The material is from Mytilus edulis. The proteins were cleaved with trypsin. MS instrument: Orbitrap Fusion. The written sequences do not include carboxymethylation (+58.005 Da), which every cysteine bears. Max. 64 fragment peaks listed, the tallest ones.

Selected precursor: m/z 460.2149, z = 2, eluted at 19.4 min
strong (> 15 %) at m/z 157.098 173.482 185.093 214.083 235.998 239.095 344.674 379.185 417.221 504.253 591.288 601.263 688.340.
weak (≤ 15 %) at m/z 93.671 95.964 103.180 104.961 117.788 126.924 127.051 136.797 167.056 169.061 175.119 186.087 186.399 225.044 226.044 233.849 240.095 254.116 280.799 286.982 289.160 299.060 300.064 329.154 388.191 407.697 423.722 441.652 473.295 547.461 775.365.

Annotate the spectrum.
175.12 (y1+ +R), 289.16 (y2+ +N), 417.22 (y3+ +Q), 504.25 (y4+ +S), 591.29 (y5+ +S), 688.34 (y6+ +P), 344.67 (y6++), 775.37 (y7+ +S), 388.19 (y7++), 379.19 (y7-H2O++), 127.05 (b2-H2O+), 214.08 (b3-H2O+), 157.10 (SP-CO internal), 185.09 (SP internal)

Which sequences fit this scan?
GSSPSSQNR
How sure: 0.99